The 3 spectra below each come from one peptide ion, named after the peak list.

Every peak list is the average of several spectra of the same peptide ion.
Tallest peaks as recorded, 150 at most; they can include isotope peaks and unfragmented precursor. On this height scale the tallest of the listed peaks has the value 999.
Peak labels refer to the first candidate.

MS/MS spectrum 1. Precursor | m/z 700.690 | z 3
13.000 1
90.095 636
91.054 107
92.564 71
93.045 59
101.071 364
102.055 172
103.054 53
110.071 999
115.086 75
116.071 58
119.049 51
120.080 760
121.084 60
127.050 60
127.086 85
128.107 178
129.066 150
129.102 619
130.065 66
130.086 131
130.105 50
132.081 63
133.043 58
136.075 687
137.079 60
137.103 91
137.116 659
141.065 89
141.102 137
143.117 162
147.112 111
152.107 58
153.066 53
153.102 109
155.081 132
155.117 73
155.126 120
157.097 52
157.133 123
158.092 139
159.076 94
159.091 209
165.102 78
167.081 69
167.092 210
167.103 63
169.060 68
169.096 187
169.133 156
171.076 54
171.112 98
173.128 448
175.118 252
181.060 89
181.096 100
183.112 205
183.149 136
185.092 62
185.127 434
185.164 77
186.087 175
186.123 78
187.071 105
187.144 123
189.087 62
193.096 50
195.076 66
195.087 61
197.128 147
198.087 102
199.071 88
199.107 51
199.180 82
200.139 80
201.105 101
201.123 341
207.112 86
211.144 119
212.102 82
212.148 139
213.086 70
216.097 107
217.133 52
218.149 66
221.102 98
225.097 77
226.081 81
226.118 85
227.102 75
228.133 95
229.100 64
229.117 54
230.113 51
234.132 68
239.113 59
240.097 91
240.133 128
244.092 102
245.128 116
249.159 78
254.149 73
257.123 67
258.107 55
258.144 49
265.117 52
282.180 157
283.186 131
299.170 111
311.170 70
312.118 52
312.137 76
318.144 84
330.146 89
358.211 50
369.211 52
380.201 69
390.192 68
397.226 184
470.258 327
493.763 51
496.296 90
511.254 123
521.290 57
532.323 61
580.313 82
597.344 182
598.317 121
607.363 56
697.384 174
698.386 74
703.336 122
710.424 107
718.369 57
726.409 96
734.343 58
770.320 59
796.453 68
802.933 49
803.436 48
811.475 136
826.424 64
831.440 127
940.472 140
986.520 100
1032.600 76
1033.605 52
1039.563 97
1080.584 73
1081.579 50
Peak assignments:
155.126	y1 +K[+8.0142]
212.148	y2 +G
397.226	y4 +NA
496.296	y5 +V
597.344	y6 +T
299.170	y6^2
710.424	y7 +I
811.475	y8 +T
1039.563	y10 +PM
201.123	b2 +VT
137.116	y1-H2O
380.201	y4-NH3
240.133	y5-NH3^2
580.313	y6-NH3
183.112	b2-H2O
282.180	b3-H2O
173.128	a2
101.071	Q immonium
102.055	E immonium
133.043	C(cam) immonium
Sequence: VTVTDKQC[+57.0215]EPMTITVNAGK[+8.0142] (very strong, 99%)
Elemental formula: C81[13C]6H150N22[15N]2O31S2 | Protein's organism: Escherichia coli | Order not fixed by the main ion series: V1-T2, V3-E9, P10-M11, N16-A17

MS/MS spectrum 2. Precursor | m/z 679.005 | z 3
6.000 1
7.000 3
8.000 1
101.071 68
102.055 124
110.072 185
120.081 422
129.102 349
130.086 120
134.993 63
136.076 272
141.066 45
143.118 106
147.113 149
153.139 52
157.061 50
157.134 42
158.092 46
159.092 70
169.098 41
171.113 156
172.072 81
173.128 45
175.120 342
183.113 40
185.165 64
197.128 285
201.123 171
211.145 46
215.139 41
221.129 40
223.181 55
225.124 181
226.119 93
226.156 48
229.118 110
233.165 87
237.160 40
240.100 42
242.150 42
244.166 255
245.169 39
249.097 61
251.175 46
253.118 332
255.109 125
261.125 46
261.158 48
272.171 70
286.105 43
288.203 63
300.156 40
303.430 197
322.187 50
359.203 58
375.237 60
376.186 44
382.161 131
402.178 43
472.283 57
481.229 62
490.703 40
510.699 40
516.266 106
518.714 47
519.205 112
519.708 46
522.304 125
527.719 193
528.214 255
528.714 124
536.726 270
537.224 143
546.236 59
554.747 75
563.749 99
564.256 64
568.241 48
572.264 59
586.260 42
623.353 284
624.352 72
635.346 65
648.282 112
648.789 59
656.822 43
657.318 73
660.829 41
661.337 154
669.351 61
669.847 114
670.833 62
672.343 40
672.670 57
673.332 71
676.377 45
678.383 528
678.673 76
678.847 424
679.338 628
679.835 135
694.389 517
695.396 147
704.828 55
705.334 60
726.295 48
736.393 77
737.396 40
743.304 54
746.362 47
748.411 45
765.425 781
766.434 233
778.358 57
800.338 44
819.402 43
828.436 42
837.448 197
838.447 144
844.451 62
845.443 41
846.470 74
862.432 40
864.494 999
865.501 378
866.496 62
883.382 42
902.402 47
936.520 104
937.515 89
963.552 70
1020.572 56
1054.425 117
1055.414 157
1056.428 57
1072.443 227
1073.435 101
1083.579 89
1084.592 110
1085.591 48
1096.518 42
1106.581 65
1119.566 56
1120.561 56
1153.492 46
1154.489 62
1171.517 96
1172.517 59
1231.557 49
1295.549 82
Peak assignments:
175.120	y1 +R
288.203	y2 +L
375.237	y3 +S
522.304	y4 +F
623.353	y5 +T
694.389	y6 +A
765.425	y7 +A
864.494	y8 +V
963.552	y9 +V
1020.572	y10 +G
743.304	b6
800.338	b7 +G
1072.443	b10 +TNG
536.726	b10^2
1171.517	b11 +V
586.260	b11^2
158.092	y1-NH3
676.377	y6-H2O
748.411	y7-NH3
846.470	y8-H2O
249.097	b2-NH3
726.295	b6-NH3
883.382	b8-H2O
1054.425	b10-H2O
1055.414	b10-NH3
527.719	b10-H2O^2
528.214	b10-NH3^2
1153.492	b11-H2O
1154.489	b11-NH3
101.071	a1
673.332	parent-NH3^3
143.118	int. VA-CO
171.113	int. VA
172.072	int. NG
173.128	int. SL-CO
183.113	int. SL-H2O
201.123	int. SL
242.150	int. VAA
110.072	H immonium
120.081	F immonium
159.092	W immonium
528.714	b10-NH3^2 M+1
537.224	b10^2 M+1
624.352	y5 M+1
695.396	y6 M+1
766.434	y7 M+1
865.501	y8 M+1
866.496	y8 M+2
1056.428	b10-NH3 M+1
1073.435	b10 M+1
1172.517	b11 M+1
Sequence: QHTW[+31.9898]SAGTNGVVAATFSLR (very strong, 99%)
Elemental formula: C88H135N27O29 | Order not fixed by the main ion series: Q1-A6, T8-N9

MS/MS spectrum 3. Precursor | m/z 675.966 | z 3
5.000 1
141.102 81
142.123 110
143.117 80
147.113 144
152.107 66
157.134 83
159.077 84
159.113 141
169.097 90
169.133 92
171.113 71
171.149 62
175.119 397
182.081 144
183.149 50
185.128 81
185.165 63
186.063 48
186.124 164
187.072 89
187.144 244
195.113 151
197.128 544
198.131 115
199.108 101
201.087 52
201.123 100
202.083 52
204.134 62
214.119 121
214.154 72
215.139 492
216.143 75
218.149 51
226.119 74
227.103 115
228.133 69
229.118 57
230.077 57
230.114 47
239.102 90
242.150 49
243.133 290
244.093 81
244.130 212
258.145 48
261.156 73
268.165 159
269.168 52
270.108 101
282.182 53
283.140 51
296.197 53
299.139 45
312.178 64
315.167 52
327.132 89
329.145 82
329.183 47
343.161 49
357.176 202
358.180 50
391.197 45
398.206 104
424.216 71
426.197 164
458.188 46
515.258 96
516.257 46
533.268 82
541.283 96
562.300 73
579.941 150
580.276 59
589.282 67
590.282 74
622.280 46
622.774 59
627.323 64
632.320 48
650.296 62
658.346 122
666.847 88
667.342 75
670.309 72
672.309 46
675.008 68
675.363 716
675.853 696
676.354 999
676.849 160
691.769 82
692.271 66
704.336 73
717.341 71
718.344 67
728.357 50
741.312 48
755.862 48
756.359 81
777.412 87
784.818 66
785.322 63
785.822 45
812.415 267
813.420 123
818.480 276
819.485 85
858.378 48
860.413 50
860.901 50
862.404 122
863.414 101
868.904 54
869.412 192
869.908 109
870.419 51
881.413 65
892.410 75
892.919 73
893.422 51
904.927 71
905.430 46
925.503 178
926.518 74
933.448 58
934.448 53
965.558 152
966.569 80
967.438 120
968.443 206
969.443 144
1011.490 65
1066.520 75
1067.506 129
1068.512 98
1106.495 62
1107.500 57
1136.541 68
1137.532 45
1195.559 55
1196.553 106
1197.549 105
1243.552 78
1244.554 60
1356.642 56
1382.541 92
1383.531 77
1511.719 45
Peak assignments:
147.113	y1 +K
218.149	y2 +A
704.336	y6
862.404	y8 +GT
933.448	y9 +A
243.133	b2 +LE
357.176	b3 +N
201.123	y2-NH3
215.139	a2
329.183	a3
216.143	a2 M+1
358.180	b3 M+1
863.414	y8 M+1
934.448	y9 M+1
Sequence: LENVSVGCCGMAGTYGHEAK (strong, 90%)
Elemental formula: C83H132N24O29S3 | Protein's organism: Escherichia coli | Order not fixed by the main ion series: L1-E2, V4-M11, G13-T14, Y15-E18

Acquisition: The sample comes from Escherichia coli. Method used for fragmentation: HCD.